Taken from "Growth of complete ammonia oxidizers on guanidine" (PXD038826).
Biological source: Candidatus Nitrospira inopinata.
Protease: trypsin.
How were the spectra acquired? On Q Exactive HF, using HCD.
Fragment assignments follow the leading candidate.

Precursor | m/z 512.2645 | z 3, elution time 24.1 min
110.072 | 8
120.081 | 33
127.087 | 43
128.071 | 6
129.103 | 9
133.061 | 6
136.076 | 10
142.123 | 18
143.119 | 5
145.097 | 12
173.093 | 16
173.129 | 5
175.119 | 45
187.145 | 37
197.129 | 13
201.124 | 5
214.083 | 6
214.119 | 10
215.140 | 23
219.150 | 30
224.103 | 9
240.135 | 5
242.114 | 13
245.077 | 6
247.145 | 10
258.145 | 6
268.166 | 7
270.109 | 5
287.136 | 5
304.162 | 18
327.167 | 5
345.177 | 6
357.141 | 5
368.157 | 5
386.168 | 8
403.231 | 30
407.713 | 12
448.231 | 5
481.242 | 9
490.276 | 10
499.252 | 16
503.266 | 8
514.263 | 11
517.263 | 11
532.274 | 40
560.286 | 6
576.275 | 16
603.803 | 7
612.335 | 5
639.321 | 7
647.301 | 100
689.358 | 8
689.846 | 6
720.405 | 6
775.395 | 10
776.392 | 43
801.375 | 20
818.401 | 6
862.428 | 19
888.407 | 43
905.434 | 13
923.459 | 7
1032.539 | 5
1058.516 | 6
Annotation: 175.119 -> y1 +R | 304.162 -> y2 +E | 403.231 -> y3 +V | 532.274 -> y4 +E | 647.301 -> y5 +D | 818.401 -> y6 +K(carb) | 905.434 -> y7 +S | 215.140 -> b2 +IT | 517.263 -> b6 | 287.136 -> y2-NH3 | 514.263 -> y4-H2O | 801.375 -> y6-NH3 | 888.407 -> y7-NH3 | 1058.516 -> y9-NH3 | 197.129 -> b2-H2O | 268.166 -> b3-H2O | 499.252 -> b6-H2O | 612.335 -> b7-H2O | 187.145 -> a2 | 145.097 -> internal TA-CO | 173.093 -> internal TA | 173.129 -> internal LS-CO | 201.124 -> internal LS | 240.135 -> internal SGL-H2O | 245.077 -> internal DE | 258.145 -> internal SGL | 345.177 -> internal SSGL
Assignment: ITASSGLSK(carb)DEVER - leaning, 75%; else (carb)-ITASSGLSKDEVER - doubtful, 10%
Protein: Chaperone protein DnaK (dnaK, A0A0S4KWA8)